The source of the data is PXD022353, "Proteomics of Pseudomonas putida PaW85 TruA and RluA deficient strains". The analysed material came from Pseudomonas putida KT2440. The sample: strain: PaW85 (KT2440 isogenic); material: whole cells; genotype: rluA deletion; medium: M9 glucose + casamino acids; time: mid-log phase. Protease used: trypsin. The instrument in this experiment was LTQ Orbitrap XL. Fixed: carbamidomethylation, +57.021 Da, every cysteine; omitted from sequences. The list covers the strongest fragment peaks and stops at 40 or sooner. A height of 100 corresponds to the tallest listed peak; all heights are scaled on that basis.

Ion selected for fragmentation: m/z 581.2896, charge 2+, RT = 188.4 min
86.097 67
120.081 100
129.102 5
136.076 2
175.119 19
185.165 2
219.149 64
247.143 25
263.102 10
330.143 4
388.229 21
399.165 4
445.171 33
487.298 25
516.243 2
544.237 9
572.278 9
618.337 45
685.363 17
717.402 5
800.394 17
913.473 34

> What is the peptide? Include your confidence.
[-17.0265]-QAFDVMVAAAR 0.99

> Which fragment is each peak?
120.081 -> imm. F | 175.119 -> y1 | 263.102 -> internal FD | 330.143 -> b3 | 388.229 -> y4 | 445.171 -> b4 | 487.298 -> y5 | 516.243 -> a5 | 544.237 -> b5 | 572.278 -> prec-H2O^2 | 618.337 -> y6 | 717.402 -> y7

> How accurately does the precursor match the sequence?
Taking 581.2897 as the calculated m/z, the error equals -0.2 ppm.